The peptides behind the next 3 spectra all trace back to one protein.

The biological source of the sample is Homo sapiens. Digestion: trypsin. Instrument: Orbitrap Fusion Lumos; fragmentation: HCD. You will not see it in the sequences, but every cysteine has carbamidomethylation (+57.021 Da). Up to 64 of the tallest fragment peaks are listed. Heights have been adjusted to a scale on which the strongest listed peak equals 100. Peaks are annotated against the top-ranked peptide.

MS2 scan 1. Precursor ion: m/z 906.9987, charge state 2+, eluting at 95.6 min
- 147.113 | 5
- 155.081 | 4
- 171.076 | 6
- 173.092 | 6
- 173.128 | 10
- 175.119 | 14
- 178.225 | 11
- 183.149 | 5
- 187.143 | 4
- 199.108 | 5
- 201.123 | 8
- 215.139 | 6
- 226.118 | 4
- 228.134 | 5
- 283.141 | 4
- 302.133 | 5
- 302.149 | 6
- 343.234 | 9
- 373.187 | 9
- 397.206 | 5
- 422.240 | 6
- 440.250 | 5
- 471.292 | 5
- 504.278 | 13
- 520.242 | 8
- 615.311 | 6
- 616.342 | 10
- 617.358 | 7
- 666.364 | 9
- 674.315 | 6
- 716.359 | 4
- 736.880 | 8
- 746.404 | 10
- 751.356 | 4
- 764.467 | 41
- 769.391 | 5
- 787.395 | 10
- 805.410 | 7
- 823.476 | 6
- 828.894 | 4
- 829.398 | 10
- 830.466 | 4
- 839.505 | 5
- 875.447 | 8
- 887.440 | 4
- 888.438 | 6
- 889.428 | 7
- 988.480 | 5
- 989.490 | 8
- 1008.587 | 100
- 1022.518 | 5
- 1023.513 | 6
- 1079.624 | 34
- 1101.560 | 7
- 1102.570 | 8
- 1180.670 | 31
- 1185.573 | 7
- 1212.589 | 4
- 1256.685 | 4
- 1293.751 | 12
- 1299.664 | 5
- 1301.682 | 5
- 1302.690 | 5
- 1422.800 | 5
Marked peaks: 147.113 (y1+), 343.234 (y3+), 471.292 (y5+), 764.467 (y8+), 1008.587 (y10+), 1079.624 (y11+), 1180.670 (y12+), 1293.751 (y13+), 1422.800 (y14+), 520.242 (b5+), 805.410 (b8+), 302.149 (b3-H2O+), 373.187 (b4-H2O+), 615.311 (b6-H2O+), 716.359 (b7-H2O+), 787.395 (b8-H2O+), 155.081 (int TA-H2O), 173.092 (int TA), 187.143 (int LT-CO), 215.139 (int LT), 226.118 (int GAP), 228.134 (int VGA), 302.133 (int TAE), 422.240 (int PPVGA)
Proposed peptide: AFTAELTAPFPPVGAPVK
How sure: 0.98
Could also be: none found

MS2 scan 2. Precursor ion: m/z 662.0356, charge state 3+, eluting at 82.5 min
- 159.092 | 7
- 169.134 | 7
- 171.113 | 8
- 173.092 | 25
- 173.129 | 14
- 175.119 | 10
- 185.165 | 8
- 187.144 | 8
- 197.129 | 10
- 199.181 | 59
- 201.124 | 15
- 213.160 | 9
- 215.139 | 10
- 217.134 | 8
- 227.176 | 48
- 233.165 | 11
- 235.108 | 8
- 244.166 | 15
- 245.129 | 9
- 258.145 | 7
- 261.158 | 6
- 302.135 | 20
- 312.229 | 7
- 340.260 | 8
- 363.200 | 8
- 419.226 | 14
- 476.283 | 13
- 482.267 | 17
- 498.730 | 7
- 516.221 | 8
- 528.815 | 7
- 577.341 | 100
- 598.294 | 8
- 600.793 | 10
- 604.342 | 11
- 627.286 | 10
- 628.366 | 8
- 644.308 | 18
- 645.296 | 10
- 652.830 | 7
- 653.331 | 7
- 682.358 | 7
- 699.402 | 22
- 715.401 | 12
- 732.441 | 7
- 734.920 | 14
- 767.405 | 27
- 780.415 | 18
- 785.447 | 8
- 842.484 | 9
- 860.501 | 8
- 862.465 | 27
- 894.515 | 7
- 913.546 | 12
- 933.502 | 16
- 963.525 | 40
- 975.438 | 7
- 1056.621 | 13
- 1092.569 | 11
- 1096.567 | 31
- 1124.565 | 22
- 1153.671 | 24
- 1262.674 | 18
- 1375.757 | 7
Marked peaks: 261.158 (y2+), 732.441 (y6+), 860.501 (y8+), 1056.621 (y10+), 528.815 (y10++), 1153.671 (y11+), 577.341 (y11++), 699.402 (y13++), 734.920 (y14++), 785.447 (y15++), 173.092 (b2+), 302.135 (b3+)
Proposed peptide: TAELTAPFPPVGAPVKFNK
How sure: 0.99
Could also be: none found

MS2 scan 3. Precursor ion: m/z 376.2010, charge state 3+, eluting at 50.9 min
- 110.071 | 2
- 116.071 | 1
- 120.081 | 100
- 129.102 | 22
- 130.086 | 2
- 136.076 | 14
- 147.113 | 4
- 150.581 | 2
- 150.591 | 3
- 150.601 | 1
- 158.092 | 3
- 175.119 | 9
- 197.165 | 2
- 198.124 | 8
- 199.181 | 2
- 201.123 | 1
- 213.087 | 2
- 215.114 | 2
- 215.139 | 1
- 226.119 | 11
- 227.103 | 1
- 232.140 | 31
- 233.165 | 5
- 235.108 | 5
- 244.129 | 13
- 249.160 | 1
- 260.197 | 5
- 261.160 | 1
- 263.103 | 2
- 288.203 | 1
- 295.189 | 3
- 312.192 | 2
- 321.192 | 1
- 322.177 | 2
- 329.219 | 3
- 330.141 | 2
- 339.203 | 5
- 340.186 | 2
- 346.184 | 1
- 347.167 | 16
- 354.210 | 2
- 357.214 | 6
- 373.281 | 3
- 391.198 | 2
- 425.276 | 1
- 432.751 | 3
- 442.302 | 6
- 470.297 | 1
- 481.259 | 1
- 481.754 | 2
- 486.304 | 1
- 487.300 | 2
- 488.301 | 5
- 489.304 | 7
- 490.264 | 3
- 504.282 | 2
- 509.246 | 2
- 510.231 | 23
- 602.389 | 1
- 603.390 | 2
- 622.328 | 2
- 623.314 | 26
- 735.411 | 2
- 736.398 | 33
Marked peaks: 175.119 (y1+), 232.140 (y2+), 347.167 (y3+), 510.231 (y4+), 623.314 (y5+), 736.398 (y6+), 432.751 (y7++), 490.264 (y8++), 263.103 (b2+), 391.198 (b3+), 504.282 (b4+), 158.092 (y1-NH3+), 215.114 (y2-NH3+), 330.141 (y3-NH3+), 481.754 (y8-NH3++), 244.129 (b4-NH3++), 235.108 (a2+), 357.214 (int N(+0.98)KL), 470.297 (int N(+0.98)KLL), 120.081 (imm. F), 136.076 (imm. Y)
Proposed peptide: FN(+0.98)KLLYN(+0.98)GR
How sure: 0.99
Could also be: none found

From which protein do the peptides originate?
Collagen alpha-1(VIII) chain (COL8A1, P27658).

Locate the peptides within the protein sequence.
AFTAELTAPFPPVGAPVK (617-634), TAELTAPFPPVGAPVKFNK (619-637), FNKLLYNGR (635-643).

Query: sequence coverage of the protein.
The covered part amounts to 27 of 744 residues (4%).